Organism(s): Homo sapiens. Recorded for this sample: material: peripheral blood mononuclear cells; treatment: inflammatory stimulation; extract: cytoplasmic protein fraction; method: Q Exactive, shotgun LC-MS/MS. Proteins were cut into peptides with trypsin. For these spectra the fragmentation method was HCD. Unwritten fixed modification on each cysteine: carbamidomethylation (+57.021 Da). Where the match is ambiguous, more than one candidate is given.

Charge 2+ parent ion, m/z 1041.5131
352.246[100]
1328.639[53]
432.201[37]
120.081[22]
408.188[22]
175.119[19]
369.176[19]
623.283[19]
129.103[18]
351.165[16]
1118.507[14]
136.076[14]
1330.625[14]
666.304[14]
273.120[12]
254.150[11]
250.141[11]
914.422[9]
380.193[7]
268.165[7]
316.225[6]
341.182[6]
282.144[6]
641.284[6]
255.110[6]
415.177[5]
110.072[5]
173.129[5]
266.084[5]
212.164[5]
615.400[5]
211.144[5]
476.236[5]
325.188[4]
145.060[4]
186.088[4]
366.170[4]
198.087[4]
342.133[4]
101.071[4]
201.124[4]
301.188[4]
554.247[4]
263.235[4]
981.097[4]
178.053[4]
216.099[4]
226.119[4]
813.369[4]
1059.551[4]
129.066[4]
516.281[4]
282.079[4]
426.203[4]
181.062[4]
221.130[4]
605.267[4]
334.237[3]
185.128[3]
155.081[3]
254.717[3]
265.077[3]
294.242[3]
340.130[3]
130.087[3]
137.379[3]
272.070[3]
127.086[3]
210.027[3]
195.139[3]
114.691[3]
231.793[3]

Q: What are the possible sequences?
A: {"(-17.03)-QGLSGQSLPLGFTFSFPCR": "confident"}

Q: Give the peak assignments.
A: immonium Q = 101.071, immonium F = 120.081, int. SG = 145.060, int. LS-CO = 173.129, y(1) = 175.119, int. GQ = 186.088, int. QS-H2O = 198.087, int. LS = 201.124, int. LP = 211.144, int. QS = 216.099, a(3) = 254.150, int. SGQ-H2O = 255.110, int. PLG = 268.165, int. SGQ = 273.120, b(3) = 282.144, a(4) = 341.182, b(4)-H2O = 351.165, b(4) = 369.176, b(5)-H2O = 408.188, y(3)-NH3 = 415.177, b(5) = 426.203, y(3) = 432.201, int. PLGFT = 516.281, b(6) = 554.247, b(7)-H2O = 623.283, b(7) = 641.284, y(5) = 666.304, y(6) = 813.369, y(7) = 914.422, y(9) = 1118.507, y(11) = 1328.639

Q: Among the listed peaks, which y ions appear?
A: y1, y3, y5, y6, y7, y9 and y11.

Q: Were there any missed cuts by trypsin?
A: No missed sites.

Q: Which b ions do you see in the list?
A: b3, b4, b5, b6 and b7.